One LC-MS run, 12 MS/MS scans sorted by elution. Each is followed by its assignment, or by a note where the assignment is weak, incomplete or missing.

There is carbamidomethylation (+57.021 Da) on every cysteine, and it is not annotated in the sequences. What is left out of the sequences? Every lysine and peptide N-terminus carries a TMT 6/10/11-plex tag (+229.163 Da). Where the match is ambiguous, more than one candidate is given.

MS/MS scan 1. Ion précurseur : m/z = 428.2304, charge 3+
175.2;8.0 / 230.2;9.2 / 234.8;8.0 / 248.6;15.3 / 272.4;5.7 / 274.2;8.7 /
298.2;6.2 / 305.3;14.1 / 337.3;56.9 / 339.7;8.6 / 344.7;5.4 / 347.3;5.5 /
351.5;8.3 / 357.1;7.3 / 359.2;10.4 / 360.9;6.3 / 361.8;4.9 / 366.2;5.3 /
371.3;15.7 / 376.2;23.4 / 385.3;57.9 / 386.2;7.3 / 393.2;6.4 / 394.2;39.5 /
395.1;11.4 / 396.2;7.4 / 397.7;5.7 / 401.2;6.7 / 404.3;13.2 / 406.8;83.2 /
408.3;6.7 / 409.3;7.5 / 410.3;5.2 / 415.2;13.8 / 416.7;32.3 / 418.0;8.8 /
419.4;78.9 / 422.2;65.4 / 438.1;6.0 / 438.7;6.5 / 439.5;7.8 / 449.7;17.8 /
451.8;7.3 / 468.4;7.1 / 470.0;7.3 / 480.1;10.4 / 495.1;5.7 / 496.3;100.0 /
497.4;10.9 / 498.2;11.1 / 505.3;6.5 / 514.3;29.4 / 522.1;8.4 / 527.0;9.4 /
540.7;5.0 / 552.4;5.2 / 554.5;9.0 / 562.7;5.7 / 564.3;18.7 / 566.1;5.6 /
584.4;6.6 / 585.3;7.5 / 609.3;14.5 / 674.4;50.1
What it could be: {"EHLCEPLR": "confident"}
Elemental formula: C52[13C]4H92N15[15N]O16S
Labelled peaks:
| m/z | ion |
|---|---|
| 175.2 | y1 |
| 248.6 | b2++ or y4-H2O++ |
| 305.3 | b3++ |
| 359.2 | b1 |
| 376.2 | b4-H2O++ |
| 385.3 | y3 |
| 386.2 | y3 M+1 |
| 394.2 | y6++ |
| 422.2 | parent-H2O+++ |
| 449.7 | b5++ |
| 496.3 | b2 |
| 497.4 | b2 M+1 |
| 498.2 | b6++ |
| 514.3 | y4 |
| 609.3 | b3 |
| 674.4 | y5 |

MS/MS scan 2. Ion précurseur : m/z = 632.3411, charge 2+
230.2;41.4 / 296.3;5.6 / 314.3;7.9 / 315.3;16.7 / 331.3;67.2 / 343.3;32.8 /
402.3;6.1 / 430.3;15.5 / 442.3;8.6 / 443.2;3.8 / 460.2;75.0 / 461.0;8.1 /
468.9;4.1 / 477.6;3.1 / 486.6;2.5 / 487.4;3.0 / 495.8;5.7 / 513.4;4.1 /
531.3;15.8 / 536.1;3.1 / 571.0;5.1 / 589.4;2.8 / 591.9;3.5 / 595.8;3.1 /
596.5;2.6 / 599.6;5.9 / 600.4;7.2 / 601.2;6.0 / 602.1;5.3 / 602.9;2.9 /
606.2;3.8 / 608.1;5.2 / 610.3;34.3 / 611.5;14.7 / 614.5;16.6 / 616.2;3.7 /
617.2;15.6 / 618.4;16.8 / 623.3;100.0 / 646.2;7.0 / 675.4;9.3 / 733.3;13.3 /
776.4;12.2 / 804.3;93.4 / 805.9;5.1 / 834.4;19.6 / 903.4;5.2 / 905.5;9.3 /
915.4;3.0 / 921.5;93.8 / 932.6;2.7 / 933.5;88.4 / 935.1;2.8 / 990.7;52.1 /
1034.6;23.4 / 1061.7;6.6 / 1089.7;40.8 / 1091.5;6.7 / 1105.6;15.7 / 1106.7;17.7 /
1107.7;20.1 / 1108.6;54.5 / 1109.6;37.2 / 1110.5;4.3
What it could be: {"LSTSGEEGVR": "confident"}
Elemental formula: C49[13C]4H91N14[15N]O20
Labelled peaks:
| m/z | ion |
|---|---|
| 314.3 | y3-NH3 |
| 315.3 | a1 |
| 331.3 | y3 |
| 343.3 | b1 |
| 402.3 | a2 |
| 430.3 | b2 |
| 442.3 | y4-H2O |
| 460.2 | y4 |
| 461.0 | y4 M+1 |
| 513.4 | b3-H2O |
| 531.3 | b3 |
| 589.4 | y5 |
| 600.4 | b4-H2O |
| 618.4 | b4 |
| 623.3 | parent-H2O++ |
| 675.4 | b5 |
| 733.3 | y7 |
| 776.4 | a6 |
| 804.3 | b6 |
| 834.4 | y8 |
| 903.4 | y9-H2O |
| 905.5 | a7 |
| 915.4 | b7-H2O |
| 921.5 | y9 |
| 933.5 | b7 |
| 990.7 | b8 |
| 1061.7 | a9 |
| 1089.7 | b9 |

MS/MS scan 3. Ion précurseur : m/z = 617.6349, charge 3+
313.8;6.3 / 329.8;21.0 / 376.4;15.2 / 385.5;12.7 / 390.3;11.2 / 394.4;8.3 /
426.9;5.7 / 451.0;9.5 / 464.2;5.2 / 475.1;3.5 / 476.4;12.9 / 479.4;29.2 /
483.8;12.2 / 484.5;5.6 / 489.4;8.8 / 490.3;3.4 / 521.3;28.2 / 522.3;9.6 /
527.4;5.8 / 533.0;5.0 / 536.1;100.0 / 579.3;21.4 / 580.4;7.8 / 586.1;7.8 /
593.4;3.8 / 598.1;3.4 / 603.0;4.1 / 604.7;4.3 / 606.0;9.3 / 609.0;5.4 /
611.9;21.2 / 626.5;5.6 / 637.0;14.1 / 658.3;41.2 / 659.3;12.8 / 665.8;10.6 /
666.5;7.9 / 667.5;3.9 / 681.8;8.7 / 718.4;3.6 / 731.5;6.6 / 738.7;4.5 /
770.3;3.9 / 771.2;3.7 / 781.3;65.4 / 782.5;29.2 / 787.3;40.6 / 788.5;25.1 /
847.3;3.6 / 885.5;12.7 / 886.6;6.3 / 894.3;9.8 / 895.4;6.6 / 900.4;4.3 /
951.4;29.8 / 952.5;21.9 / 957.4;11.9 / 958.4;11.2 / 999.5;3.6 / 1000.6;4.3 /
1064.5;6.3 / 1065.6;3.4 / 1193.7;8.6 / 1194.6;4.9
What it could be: {"YAN[Deamidated]SDIGIEHMNTR": "confident"}
Elemental formula: C75[13C]4H124N21[15N]O27S
Labelled peaks:
| m/z | ion |
|---|---|
| 329.8 | y5++ |
| 390.3 | y3 |
| 394.4 | y6++ |
| 451.0 | y7++ |
| 464.2 | b2 |
| 476.4 | b7++ |
| 479.4 | y8++ |
| 521.3 | y4 |
| 522.3 | y4 M+1 |
| 536.1 | y9++ |
| 579.3 | b3 |
| 580.4 | b3 M+1 |
| 593.4 | y10++ |
| 611.9 | parent-H2O+++ |
| 637.0 | y11++ |
| 658.3 | y5 |
| 659.3 | y5 M+1 |
| 665.8 | b10++ |
| 731.5 | b11++ |
| 770.3 | y6-NH3 |
| 781.3 | b5 |
| 782.5 | b5 M+1 |
| 787.3 | y6 |
| 894.3 | b6 |
| 895.4 | b6 M+1 |
| 900.4 | y7 |
| 951.4 | b7 |
| 952.5 | b7 M+1 |
| 957.4 | y8 |
| 1064.5 | b8 |
| 1065.6 | b8 M+1 |
| 1193.7 | b9 |
| 1194.6 | b9 M+1 |

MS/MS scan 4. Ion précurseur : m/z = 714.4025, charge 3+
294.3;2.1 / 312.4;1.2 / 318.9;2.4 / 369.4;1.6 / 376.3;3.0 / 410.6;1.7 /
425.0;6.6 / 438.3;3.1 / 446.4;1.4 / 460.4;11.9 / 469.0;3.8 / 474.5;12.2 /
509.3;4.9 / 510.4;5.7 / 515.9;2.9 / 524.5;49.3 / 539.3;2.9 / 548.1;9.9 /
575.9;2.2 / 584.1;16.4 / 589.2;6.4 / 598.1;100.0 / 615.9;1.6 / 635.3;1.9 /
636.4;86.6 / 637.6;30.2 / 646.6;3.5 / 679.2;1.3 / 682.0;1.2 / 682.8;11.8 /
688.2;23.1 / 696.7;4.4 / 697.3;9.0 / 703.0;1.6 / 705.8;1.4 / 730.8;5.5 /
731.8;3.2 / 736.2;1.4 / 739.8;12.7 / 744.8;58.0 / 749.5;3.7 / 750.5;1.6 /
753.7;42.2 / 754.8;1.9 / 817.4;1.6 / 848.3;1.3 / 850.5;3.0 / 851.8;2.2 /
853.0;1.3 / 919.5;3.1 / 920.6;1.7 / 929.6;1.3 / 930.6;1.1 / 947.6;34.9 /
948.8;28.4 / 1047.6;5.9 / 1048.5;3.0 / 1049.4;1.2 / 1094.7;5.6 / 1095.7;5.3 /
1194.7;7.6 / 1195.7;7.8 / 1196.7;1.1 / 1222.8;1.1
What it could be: {"AHAPNQAQFPTIPYK": "confident"}
Elemental formula: C94[13C]8H155N23[15N]2O25
Labelled peaks:
| m/z | ion |
|---|---|
| 318.9 | y3++ |
| 376.3 | y1 |
| 425.0 | b6++ |
| 438.3 | b2 |
| 460.4 | b7++ |
| 474.5 | y6++ |
| 509.3 | b3 |
| 524.5 | b8++ |
| 548.1 | y7++ |
| 598.1 | b9++ |
| 636.4 | y3 |
| 646.6 | b10++ |
| 688.2 | b11-H2O++ |
| 697.3 | b11++ |
| 749.5 | y4 |
| 750.5 | y4 M+1 |
| 753.7 | b12++ |
| 850.5 | y5 |
| 919.5 | b7 |
| 920.6 | b7 M+1 |
| 947.6 | y6 |
| 1047.6 | b8 |
| 1048.5 | b8 M+1 |
| 1094.7 | y7 |
| 1194.7 | b9 |

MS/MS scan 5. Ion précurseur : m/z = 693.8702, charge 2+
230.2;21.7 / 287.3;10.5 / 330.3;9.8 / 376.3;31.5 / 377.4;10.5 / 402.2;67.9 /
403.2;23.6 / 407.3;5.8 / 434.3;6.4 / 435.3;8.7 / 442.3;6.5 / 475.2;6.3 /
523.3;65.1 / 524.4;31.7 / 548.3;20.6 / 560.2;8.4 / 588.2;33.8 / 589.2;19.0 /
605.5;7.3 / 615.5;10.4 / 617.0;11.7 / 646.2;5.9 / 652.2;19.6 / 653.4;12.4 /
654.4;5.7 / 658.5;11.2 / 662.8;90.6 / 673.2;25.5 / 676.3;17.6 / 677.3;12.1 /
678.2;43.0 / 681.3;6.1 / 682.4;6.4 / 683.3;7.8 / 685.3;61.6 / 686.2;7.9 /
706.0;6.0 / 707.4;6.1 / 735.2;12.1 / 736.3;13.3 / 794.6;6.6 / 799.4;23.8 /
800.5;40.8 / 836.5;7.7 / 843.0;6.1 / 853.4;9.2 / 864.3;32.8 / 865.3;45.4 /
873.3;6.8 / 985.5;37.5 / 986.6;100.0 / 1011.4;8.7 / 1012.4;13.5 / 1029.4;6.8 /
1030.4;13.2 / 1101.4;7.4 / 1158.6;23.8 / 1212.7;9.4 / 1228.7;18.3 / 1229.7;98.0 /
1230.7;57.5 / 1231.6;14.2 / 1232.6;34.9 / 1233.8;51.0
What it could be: {"GDGEFQ[Deamidated]FK": "confident"}
Elemental formula: C58[13C]8H97N11[15N]2O19
Labelled peaks:
| m/z | ion |
|---|---|
| 287.3 | b1 |
| 376.3 | y1 |
| 377.4 | y1 M+1 |
| 402.2 | b2 |
| 403.2 | b2 M+1 |
| 523.3 | y2 |
| 588.2 | b4 |
| 707.4 | a5 |
| 735.2 | b5 |
| 799.4 | y4 |
| 836.5 | a6 |
| 864.3 | b6 |
| 985.5 | y6 |
| 1011.4 | b7 |

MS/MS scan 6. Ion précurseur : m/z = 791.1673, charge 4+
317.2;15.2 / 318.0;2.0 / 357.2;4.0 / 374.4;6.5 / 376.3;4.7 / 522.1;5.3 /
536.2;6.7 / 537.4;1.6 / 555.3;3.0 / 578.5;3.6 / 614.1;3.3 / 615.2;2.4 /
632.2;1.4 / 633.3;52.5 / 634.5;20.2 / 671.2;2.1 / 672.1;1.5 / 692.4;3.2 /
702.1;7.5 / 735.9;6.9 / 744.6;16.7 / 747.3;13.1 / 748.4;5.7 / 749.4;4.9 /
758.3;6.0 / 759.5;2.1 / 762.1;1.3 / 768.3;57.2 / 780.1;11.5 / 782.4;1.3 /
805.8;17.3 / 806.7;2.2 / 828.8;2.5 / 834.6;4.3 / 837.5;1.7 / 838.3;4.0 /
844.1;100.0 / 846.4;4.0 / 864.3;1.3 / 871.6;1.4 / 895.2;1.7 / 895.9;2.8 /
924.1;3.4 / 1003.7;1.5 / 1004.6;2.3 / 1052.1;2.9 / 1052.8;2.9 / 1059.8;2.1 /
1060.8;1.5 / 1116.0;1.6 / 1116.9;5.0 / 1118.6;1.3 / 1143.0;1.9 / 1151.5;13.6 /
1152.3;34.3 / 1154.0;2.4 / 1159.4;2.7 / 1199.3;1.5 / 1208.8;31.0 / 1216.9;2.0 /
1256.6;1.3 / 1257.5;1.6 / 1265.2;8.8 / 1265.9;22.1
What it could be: {"PIDHGPPVIADEYRPTDGAAINPCK": "confident"}
Elemental formula: C134[13C]8H223N35[15N]2O42S
Labelled peaks:
| m/z | ion |
|---|---|
| 317.2 | y3++ |
| 374.4 | y4++ |
| 376.3 | y1 |
| 536.2 | y2 |
| 537.4 | y2 M+1 |
| 555.3 | b3 |
| 578.5 | b9++ |
| 633.3 | y3 |
| 634.5 | y3 M+1 |
| 692.4 | b4 |
| 735.9 | b12++ |
| 744.6 | b19+++ |
| 747.3 | y4 |
| 748.4 | y4 M+1 |
| 749.4 | b5 |
| 768.3 | b20+++ |
| 805.8 | b21+++ |
| 844.1 | b22+++ |
| 1151.5 | b20++ |
| 1265.2 | b22++ |

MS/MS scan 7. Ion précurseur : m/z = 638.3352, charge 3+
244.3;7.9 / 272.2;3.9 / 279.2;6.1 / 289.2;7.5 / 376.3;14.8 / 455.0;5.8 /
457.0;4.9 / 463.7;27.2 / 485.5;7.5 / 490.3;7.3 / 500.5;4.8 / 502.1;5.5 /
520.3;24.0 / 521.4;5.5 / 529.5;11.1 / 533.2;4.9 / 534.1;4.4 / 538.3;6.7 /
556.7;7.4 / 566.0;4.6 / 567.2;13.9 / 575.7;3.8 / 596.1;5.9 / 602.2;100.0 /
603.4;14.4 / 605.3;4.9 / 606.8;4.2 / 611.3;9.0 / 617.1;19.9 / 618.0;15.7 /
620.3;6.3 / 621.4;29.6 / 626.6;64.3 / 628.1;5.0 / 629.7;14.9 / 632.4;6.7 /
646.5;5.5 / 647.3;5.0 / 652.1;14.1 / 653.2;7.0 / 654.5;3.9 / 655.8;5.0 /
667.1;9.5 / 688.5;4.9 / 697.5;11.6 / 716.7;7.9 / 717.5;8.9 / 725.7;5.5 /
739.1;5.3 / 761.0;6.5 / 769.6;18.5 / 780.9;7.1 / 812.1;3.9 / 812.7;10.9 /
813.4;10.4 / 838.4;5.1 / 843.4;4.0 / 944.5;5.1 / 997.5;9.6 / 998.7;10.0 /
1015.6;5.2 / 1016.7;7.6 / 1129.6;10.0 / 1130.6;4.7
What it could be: {"LN[Deamidated]GGLGTTMGCTGSK": "leaning"}
Labelled peaks:
| m/z | ion |
|---|---|
| 376.3 | y1 |
| 463.7 | b8-H2O++ |
| 485.5 | y7++ |
| 520.3 | y3 |
| 521.4 | y3 M+1 |
| 529.5 | b9-H2O++ |
| 538.3 | b9++ |
| 567.2 | b10++ |
| 621.4 | y4 |
| 697.5 | b12++ |
| 769.6 | b14++ |
| 838.4 | y6 |
| 843.4 | b7 |
| 944.5 | b8 |

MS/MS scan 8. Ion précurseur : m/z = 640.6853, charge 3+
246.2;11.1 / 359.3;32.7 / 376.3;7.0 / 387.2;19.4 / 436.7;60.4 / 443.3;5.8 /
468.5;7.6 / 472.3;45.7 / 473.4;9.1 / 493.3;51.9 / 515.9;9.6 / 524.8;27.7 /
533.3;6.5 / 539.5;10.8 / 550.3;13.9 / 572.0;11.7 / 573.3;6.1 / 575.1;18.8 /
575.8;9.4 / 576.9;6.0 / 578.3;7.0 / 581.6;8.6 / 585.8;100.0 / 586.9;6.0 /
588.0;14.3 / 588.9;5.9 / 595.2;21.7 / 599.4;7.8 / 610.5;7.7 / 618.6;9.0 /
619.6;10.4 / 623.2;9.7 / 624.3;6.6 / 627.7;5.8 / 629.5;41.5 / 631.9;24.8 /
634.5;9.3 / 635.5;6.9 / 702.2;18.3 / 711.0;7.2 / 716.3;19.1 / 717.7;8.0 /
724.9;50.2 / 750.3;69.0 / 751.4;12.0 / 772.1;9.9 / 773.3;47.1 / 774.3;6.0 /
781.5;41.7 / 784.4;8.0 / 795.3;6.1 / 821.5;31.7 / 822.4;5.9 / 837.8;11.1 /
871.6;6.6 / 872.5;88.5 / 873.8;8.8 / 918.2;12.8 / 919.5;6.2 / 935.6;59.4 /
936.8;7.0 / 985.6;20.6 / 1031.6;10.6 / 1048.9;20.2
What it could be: {"NVSGDAVLNAN[Deamidated]YILAR": "confident"}
Elemental formula: C81[13C]4H139N22[15N]O27
Labelled peaks:
| m/z | ion |
|---|---|
| 246.2 | y2 |
| 359.3 | y3 |
| 443.3 | b2 |
| 468.5 | y8++ |
| 472.3 | y4 |
| 473.4 | y4 M+1 |
| 493.3 | b8++ |
| 524.8 | y9++ |
| 550.3 | b9++ |
| 585.8 | b10++ |
| 634.5 | b11-H2O++ |
| 702.2 | b5 |
| 724.9 | b12++ |
| 750.3 | y6 |
| 751.4 | y6 M+1 |
| 773.3 | b6 |
| 774.3 | b6 M+1 |
| 781.5 | b13++ |
| 821.5 | y7 |
| 822.4 | y7 M+1 |
| 872.5 | b7 |
| 873.8 | b15++ |
| 935.6 | y8 |
| 985.6 | b8 |
| 1031.6 | y9-NH3 |

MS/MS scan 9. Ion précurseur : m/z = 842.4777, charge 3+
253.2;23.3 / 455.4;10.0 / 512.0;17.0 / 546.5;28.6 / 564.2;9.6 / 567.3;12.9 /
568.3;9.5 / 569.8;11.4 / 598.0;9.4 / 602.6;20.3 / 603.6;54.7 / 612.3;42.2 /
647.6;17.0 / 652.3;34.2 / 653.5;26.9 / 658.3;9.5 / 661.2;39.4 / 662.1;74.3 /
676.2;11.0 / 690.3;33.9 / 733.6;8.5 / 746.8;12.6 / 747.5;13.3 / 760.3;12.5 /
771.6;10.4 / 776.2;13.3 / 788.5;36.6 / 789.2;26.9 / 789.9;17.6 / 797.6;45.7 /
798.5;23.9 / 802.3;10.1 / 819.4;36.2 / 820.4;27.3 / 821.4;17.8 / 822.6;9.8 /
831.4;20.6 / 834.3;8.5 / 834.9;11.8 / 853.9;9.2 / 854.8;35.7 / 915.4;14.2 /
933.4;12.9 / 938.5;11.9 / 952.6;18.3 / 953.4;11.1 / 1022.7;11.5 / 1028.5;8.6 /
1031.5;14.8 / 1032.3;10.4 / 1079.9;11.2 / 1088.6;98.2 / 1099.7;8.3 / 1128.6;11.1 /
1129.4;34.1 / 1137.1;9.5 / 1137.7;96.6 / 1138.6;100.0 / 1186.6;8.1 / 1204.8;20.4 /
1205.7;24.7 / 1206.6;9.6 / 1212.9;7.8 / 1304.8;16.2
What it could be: {"TLAHPCLSLVGNTLPVSALVPH": "confident"}
Elemental formula: C111[13C]4H190N29[15N]O31S
Labelled peaks:
| m/z | ion |
|---|---|
| 253.2 | y2 |
| 455.4 | b6++ |
| 512.0 | b7++ |
| 612.3 | b9++ |
| 652.3 | b4 or y13++ |
| 661.2 | b10++ |
| 690.3 | b11++ |
| 746.8 | b12++ |
| 788.5 | b13-H2O++ |
| 797.6 | b13++ |
| 819.4 | y8 |
| 853.9 | b14++ |
| 1031.5 | b18++ |
| 1137.1 | b20++ |
| 1204.8 | y12 or b9-H2O |

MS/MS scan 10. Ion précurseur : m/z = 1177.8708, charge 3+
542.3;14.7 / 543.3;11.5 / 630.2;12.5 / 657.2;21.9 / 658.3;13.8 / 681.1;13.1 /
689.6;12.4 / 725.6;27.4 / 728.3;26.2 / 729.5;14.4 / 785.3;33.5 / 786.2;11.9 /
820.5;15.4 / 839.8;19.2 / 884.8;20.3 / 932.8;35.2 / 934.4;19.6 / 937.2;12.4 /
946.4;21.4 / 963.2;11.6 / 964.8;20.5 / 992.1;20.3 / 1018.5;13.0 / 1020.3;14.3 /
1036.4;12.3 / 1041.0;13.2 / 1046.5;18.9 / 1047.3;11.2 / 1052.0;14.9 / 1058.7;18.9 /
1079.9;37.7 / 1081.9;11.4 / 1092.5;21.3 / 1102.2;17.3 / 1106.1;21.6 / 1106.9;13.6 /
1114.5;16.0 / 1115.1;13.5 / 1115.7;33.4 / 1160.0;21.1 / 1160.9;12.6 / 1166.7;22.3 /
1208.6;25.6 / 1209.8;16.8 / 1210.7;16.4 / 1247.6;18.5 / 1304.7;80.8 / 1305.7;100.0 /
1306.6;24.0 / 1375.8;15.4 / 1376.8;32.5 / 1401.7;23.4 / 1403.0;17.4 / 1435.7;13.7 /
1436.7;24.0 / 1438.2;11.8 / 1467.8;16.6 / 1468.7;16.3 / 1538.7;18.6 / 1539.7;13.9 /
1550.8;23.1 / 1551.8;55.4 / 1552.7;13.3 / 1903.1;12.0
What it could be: {"AQNLEFFETSAATGADVDMPFNSMAN[Deamidated]GFYR": "fairly confident"}
Elemental formula: C153[13C]4H228N37[15N]O51S2
Labelled peaks:
| m/z | ion |
|---|---|
| 542.3 | y4 |
| 657.2 | y5 |
| 728.3 | y6 |
| 785.3 | b5 |
| 786.2 | b5 M+1 |
| 884.8 | b15++ |
| 932.8 | b6 or b16-H2O++ |
| 946.4 | y8 |
| 1114.5 | b19++ |
| 1208.6 | b8 |
| 1304.7 | y11 |
| 1435.7 | y12 |
| 1438.2 | b25++ |
| 1467.8 | b11 |
| 1468.7 | b11 M+1 |
| 1538.7 | b12 |
| 1539.7 | b12 M+1 |
| 1550.8 | y13 |
| 1551.8 | y28++ |

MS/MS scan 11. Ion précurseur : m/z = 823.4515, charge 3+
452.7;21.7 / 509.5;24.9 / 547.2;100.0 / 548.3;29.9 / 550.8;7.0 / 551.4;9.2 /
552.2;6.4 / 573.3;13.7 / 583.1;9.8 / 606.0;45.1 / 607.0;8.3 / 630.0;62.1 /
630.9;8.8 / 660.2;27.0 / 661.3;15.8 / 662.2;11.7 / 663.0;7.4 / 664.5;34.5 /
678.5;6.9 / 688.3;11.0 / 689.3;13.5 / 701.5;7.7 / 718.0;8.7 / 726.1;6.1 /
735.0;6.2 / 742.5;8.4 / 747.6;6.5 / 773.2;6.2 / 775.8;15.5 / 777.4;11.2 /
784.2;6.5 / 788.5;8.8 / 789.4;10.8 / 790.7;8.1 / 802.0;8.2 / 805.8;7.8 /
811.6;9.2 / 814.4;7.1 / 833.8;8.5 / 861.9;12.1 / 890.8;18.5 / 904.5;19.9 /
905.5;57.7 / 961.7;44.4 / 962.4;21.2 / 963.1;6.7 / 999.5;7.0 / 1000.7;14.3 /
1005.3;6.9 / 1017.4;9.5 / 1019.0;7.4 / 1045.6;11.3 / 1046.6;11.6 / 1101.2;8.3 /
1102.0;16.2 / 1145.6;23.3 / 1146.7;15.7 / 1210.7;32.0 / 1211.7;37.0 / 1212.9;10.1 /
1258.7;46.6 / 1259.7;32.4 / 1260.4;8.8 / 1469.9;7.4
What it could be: {"LAACQMLQLPNPLEIPQFR": "confident"}
Elemental formula: C108[13C]4H183N28[15N]O29S2
Labelled peaks:
| m/z | ion |
|---|---|
| 547.2 | y4 |
| 548.3 | y4 M+1 |
| 606.0 | y10++ |
| 630.0 | b9++ |
| 678.5 | b10++ |
| 784.2 | b12++ |
| 789.4 | y6 |
| 904.5 | b6 |
| 961.7 | b15++ |
| 1019.0 | y17-H2O++ |
| 1145.6 | b8 |
| 1146.7 | b8 M+1 |
| 1210.7 | y10 |
| 1258.7 | b9 |
| 1259.7 | b9 M+1 |
| 1469.9 | b11 |

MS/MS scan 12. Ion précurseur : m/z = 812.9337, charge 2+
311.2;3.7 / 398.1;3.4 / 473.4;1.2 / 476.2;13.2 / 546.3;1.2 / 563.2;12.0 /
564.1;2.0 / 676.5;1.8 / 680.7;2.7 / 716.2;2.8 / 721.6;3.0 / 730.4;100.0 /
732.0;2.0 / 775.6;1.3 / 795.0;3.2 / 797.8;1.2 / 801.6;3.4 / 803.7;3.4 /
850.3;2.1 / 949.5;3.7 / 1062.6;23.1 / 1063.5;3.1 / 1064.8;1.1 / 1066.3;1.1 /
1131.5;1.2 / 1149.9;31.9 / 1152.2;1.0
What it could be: {"WGFTEVLSPNVF": "confident"}
Elemental formula: C76[13C]4H114N15[15N]O20
Labelled peaks:
| m/z | ion |
|---|---|
| 476.2 | y4 |
| 563.2 | y5 |
| 564.1 | y5 M+1 |
| 721.6 | b4 |
| 850.3 | b5 |
| 949.5 | b6 |
| 1062.6 | b7 |
| 1063.5 | b7 M+1 |
| 1149.9 | b8 |

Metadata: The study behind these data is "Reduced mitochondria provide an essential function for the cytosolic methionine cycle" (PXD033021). Organism of origin: Paratrimastix pyriformis. Peptides were produced with trypsin as the protease. MS2 spectra: CID, acquired on Orbitrap Fusion. Low-resolution MS/MS; allow 0.5 m/z on fragment masses.